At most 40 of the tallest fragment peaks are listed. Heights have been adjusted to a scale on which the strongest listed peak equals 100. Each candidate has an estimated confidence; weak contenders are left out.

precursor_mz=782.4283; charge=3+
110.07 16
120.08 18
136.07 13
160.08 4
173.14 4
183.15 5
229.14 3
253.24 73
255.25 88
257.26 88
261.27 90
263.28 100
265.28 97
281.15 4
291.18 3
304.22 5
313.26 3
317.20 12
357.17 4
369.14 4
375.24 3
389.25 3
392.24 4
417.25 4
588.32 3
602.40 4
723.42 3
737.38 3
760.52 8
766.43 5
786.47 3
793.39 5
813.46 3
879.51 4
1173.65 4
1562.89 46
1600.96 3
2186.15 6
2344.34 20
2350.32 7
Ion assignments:
- 760.52: y4
- 392.24: b1
- 766.43: b5
- 879.51: b6
- 1173.65: b8
- 793.39: b11++
- 110.07: imm(H)
- 120.08: imm(F)
Putative IDs: {"(+304.21)-SVSSTIFFHC(+57.02)DPLVK(+304.21)": 0.90}
Calculated mass: 2344.2746 Da; Precursor error: -4.9 ppm; Cleavages seen: 5 of 14; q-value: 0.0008; Species: Cricetulus griseus; Precursor neutral mass: 2344.263 Da; Order not shown by the fragments: V2-T5, H9-D11, P12-K15

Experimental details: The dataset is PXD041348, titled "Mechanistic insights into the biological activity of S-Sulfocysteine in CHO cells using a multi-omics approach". The specimen is from Cricetulus griseus. Recorded for this sample: run type: fraction series; strain: CHO-K1 GS; material: cells; extract: tryptic peptides, high pH reversed-phase fraction; fraction: fraction 4. Protein digestion was performed with trypsin. Instrument used: timsTOF Pro.